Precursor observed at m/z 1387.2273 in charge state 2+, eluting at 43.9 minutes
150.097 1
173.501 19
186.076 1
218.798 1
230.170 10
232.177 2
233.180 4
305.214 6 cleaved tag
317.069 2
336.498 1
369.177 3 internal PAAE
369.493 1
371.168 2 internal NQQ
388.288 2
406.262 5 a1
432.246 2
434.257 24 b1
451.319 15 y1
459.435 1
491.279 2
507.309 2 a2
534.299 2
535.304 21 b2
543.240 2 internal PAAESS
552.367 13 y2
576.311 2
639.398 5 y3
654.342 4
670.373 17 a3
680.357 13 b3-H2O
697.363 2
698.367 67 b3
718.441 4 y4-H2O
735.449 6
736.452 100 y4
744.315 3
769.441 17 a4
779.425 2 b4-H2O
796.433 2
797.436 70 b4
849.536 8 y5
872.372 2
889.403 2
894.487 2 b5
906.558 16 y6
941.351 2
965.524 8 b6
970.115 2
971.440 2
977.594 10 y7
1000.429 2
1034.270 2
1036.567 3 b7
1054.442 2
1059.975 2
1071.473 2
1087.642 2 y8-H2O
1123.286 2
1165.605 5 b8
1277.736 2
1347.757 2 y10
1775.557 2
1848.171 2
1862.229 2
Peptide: [+304.2071]-ETYVPAAESSSNQQAGLPSTK[+304.2071]
Probability: 0.99
Runners-up: none found
Molecular formula: C107[13C]14H195N27[15N]4O42 | Matched intensity: 82% | From protein: RNA-binding protein 5 (Rbm5, B2GV05) | Organism: Rattus norvegicus | Neutral mass: 2772.440 Da | Order not shown by the fragments: N12-Q14

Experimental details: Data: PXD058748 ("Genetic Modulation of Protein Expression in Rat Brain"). The material is from Rattus norvegicus. Experimental condition: material: whole brain. Proteins were subjected to digestion with trypsin. Data were collected with HCD fragmentation on Orbitrap Fusion.